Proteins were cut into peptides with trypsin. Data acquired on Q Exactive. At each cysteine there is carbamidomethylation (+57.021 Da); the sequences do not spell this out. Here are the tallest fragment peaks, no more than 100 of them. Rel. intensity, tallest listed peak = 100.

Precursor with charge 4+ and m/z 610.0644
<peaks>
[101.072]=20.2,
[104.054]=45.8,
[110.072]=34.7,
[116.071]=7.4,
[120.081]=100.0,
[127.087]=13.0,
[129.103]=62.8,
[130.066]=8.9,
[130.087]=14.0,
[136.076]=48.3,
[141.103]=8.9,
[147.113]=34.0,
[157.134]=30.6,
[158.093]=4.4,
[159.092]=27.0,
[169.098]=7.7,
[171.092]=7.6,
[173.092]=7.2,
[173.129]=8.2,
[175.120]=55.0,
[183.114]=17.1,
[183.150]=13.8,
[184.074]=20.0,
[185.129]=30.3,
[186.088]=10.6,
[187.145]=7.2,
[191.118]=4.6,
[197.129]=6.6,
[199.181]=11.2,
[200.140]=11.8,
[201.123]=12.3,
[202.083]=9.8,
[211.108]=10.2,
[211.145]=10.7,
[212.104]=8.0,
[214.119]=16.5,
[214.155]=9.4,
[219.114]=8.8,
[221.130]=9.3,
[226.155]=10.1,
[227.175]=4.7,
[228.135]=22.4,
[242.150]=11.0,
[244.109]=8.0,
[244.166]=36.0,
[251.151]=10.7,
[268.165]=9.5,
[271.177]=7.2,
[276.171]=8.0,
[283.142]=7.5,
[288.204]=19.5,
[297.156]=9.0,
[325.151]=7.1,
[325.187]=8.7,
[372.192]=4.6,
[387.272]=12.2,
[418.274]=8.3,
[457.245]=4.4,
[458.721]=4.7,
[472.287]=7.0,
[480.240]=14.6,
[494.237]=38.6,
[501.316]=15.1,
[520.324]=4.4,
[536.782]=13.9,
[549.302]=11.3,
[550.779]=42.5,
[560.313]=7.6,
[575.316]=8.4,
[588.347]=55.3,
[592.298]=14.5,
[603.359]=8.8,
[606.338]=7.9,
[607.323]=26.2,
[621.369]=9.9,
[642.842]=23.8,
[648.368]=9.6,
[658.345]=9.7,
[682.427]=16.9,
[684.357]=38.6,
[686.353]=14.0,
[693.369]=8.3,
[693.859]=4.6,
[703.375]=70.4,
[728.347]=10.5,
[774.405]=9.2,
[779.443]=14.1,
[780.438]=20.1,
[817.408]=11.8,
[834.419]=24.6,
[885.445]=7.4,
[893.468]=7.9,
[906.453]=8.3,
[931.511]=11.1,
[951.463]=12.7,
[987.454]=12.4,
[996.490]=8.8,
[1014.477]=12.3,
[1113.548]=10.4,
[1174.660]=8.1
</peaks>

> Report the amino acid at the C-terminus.
That is arginine (R).

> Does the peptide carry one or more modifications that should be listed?
No.

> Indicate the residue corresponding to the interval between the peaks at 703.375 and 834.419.
They sit 131.044 apart, and that matches methionine (M) (residue mass 131.040).

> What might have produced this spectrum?
LATSPHDQHLLATFAMDSNVIR, 0.99

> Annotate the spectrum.
* 101.072 = Q immonium
* 104.054 = M immonium
* 110.072 = H immonium
* 120.081 = F immonium
* 157.134 = a2
* 158.093 = y1-NH3
* 173.092 = int. AT
* 175.120 = y1
* 184.074 = int. SN-H2O
* 185.129 = b2
* 191.118 = int. FA-CO
* 199.181 = int. LL-CO
* 202.083 = int. SN
* 214.119 = int. NV
* 219.114 = int. FA
* 227.175 = int. LL
* 251.151 = int. HL
* 268.165 = b3-H2O
* 271.177 = y2-NH3
* 288.204 = y2
* 387.272 = y3
* 494.237 = b9(2+)
* 501.316 = y4
* 550.779 = b10(2+)
* 588.347 = y5
* 607.323 = b6
* 642.842 = b12(2+)
* 684.357 = b13-H2O(2+)
* 686.353 = y6-NH3
* 693.369 = b13(2+)
* 703.375 = y6
* 728.347 = int. PHDQHL
* 834.419 = y7

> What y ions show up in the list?
y1, y2, y3, y4, y5, y6 and y7.